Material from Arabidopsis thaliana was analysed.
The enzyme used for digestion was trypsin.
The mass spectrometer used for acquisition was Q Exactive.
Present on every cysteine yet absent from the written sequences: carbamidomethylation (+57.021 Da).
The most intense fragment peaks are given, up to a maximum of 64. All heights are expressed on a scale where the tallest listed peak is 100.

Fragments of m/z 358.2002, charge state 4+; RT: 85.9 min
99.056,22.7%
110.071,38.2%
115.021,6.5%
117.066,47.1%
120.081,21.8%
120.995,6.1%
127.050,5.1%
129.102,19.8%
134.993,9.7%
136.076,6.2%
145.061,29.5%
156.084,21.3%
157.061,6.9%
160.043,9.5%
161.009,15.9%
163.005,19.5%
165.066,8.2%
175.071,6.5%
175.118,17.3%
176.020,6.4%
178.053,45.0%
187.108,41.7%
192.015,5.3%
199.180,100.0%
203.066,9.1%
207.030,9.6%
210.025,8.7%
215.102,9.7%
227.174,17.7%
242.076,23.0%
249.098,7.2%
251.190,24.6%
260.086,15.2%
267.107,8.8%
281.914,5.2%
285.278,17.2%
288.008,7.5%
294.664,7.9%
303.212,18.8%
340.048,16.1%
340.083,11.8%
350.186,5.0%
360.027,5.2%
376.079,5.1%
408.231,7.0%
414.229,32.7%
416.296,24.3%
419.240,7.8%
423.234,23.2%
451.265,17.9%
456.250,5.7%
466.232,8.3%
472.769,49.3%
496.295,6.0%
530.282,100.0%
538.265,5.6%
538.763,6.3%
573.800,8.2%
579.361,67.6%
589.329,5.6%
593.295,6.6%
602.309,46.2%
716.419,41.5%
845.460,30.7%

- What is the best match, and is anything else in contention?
  LIGSDVEHYIRK - high, 99%

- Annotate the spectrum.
  303.212 [y2] | 416.296 [y3] | 579.361 [y4] | 716.419 [y5] | 845.460 [y6] | 423.234 [y6(2+)] | 472.769 [y7(2+)] | 530.282 [y8(2+)] | 573.800 [y9(2+)] | 602.309 [y10(2+)] | 227.174 [b2] | 129.102 [y1-H2O] | 414.229 [y6-H2O(2+)] | 199.180 [a2] | 117.066 [internal GS-CO] | 127.050 [internal GS-H2O] | 145.061 [internal GS] | 175.071 [internal SD-CO] | 187.108 [internal DV-CO] | 203.066 [internal SD] | 215.102 [internal DV] | 242.076 [internal GSD-H2O] | 249.098 [internal EH-H2O] | 260.086 [internal GSD] | 267.107 [internal EH] | 110.071 [imm. H] | 136.076 [imm. Y]

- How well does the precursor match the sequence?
  Since the calculated m/z is 358.2004, the error works out to -0.6 ppm.

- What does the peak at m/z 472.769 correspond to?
  Identity of m/z 472.769: y7(2+) - the last 7 residues (VEHYIRK), charge 2+.